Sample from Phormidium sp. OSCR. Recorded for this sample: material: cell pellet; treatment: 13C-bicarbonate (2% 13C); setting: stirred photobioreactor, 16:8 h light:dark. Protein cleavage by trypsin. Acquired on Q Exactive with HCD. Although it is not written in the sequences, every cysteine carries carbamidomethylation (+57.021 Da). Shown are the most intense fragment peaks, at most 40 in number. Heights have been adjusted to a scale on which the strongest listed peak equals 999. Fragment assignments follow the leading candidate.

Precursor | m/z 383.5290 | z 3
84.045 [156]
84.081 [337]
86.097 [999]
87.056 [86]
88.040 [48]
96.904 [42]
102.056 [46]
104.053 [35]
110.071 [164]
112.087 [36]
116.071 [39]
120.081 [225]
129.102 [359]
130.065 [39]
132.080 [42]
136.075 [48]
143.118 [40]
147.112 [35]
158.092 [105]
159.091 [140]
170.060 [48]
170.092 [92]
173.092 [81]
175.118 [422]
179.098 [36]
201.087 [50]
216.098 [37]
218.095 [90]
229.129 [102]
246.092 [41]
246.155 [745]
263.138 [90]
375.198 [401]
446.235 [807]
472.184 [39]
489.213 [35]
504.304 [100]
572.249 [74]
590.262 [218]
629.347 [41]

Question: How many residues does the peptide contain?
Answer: The peptide has 10 residues.

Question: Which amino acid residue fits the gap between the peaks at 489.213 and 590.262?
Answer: The observed gap, 101.049, agrees with the residue mass of threonine (T), 101.048.

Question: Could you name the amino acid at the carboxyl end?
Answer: R, that is, arginine.

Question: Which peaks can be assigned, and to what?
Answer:
175.118,y1 +R
246.155,y2 +A
375.198,y3 +E
446.235,y4 +A
246.092,b2 +NM
489.213,b4 +KD
590.262,b5 +T
158.092,y1-NH3
229.129,y2-NH3
179.098,y3-H2O++
472.184,b4-NH3
572.249,b5-H2O
87.056,a1
218.095,a2
173.092,int. AE-CO
201.087,int. AE
84.045,immonium E-H2O
84.081,immonium K-NH3
86.097,immonium L/I
88.040,immonium D
102.056,immonium E
104.053,immonium M
112.087,immonium R-NH3

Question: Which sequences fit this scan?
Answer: NMKDTLAEAR
Match probability: 0.99

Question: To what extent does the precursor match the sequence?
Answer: Theoretical m/z 383.5291; mass error -0.3 ppm.

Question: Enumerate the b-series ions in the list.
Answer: b2, b4 and b5.

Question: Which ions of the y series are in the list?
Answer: y1, y2, y3 and y4.

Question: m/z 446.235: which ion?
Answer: The peak at m/z 446.235 is assigned to y4, which represents the last 4 residues (AEAR), charge 1+.